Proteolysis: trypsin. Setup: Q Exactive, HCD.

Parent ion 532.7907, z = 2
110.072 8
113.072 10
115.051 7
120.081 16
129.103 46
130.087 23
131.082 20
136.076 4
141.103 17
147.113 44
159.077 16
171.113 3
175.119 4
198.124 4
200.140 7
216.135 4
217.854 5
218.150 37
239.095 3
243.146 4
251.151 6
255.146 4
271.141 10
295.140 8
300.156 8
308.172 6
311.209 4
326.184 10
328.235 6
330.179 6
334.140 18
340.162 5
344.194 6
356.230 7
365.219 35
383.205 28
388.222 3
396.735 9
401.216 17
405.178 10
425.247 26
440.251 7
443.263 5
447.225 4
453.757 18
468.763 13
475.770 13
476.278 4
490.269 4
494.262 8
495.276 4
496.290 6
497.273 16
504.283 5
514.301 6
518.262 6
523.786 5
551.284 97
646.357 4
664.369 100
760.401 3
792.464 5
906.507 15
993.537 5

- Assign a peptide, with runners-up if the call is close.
  - ASK[GG]LGEFAK: confident, 99%

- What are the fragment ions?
  - F immonium, 120.081
- y1-H2O, 129.103
- y1-NH3, 130.087
- a2, 131.082
- y1, 147.113
- b2, 159.077
- int LG, 171.113
- y2-H2O, 200.140
- y2, 218.150
- int LGE, 300.156
- int K[GG]L-CO, 328.235
- int SK[GG], 330.179
- int GEF, 334.140
- int K[GG]L, 356.230
- y3, 365.219
- b3-H2O, 383.205
- b3, 401.216
- int GEFA, 405.178
- int SK[GG]L, 443.263
- int LGEF, 447.225
- y7 2+, 453.757
- y4, 494.262
- b4-H2O, 496.290
- y8 2+, 497.273
- b4, 514.301
- prec-H2O 2+, 523.786
- y5, 551.284
- y6-H2O, 646.357
- y6, 664.369
- y7, 906.507
- y8, 993.537

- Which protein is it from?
  Serine/threonine-protein phosphatase 2A 65 kDa regulatory subunit A alpha isoform (PPP2R1A, P30153), residues 186 to 194 (other genes whose proteins hold it: 1).

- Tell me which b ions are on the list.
  b2, b3 and b4.

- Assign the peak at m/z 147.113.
  The peak at m/z 147.113 is y1: the last residue (K), charge 1+.

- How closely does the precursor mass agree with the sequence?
  Calculated m/z 532.7904 implies an error of +0.6 ppm.